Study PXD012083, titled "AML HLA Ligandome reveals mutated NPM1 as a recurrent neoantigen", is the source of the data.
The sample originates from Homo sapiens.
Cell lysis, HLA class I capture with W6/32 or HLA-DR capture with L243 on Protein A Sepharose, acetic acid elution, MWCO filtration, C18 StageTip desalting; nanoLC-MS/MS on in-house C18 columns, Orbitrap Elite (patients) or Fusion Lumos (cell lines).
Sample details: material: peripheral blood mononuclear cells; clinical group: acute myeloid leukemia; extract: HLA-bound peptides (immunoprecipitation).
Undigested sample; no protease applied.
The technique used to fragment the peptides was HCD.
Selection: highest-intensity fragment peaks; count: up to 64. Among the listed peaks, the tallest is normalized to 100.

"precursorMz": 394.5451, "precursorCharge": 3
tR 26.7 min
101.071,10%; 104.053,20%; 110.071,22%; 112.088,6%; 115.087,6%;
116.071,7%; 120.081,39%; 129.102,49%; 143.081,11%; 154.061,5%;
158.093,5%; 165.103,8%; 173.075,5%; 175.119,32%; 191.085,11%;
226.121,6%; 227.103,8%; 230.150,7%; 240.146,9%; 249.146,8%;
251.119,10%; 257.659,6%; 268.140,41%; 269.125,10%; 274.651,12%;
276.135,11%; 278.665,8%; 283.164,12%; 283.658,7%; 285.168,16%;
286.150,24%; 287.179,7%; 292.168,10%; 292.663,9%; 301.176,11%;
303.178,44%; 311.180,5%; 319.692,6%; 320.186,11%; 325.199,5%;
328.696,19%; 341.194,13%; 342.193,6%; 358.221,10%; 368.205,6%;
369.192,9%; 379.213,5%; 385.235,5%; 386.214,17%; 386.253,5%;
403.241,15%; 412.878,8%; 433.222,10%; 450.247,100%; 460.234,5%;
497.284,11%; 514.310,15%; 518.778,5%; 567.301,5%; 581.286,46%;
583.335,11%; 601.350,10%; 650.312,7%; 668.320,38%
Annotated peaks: y1 +R at 175.119, y2 +Q at 303.178, y3 +F at 450.247, y4 +M at 581.286, y5 +S at 668.320, b2 +QR at 285.168, b3 +T at 386.214, b4 +K at 514.310, b4++ at 257.659, b5++ +S at 301.176, y1-NH3 at 158.093, y2-NH3 at 286.150, y3-NH3 at 433.222, y5-H2O at 650.312, y8-NH3++ at 518.778, b2-NH3 at 268.140, b3-H2O at 368.205, b3-NH3 at 369.192, b4-NH3 at 497.284, b4-NH3++ at 249.146, b5-H2O at 583.335, b5-H2O++ at 292.168, b5-NH3++ at 292.663, a1 at 101.071, a3 at 358.221, int(TK) at 230.150, int(FQ) at 276.135, int(RTK) at 386.253, imm(M) at 104.053, imm(R-NH3) at 112.088, imm(F) at 120.081
Suggested sequence: QRTKSMFQR - 0.99
Formula: C49H84N18O14S | Monoisotopic mass: 1180.6135 Da | Matched intensity: 64% | Bonds covered: 7 of 8 | From protein: Eukaryotic translation initiation factor 3 subunit L (EIF3L, Q9Y262) | Residues: 344-352 | Taxon: Homo sapiens | Neutral mass: 1180.613 Da | Order not shown by the fragments: Q1-R2